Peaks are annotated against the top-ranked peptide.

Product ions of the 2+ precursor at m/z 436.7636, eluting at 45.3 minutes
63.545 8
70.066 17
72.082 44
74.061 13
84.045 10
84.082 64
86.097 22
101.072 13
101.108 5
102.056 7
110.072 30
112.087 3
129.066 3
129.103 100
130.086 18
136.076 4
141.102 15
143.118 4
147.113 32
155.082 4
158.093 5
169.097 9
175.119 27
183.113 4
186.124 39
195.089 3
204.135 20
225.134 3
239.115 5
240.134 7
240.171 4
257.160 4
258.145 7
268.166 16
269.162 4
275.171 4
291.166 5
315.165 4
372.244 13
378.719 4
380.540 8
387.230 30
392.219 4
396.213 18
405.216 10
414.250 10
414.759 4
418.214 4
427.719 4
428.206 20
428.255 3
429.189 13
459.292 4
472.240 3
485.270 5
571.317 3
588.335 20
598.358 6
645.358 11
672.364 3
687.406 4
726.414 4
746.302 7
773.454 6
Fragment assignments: no ion series assigned
Peptide call: none found

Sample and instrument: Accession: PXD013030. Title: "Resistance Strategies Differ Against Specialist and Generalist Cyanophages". Sample conditions: organism: Synechococcus; treatment: cyanophage infection. The peptides come from proteins digested with trypsin. The peptide ions were fragmented by HCD; the mass spectrometer was Q Exactive.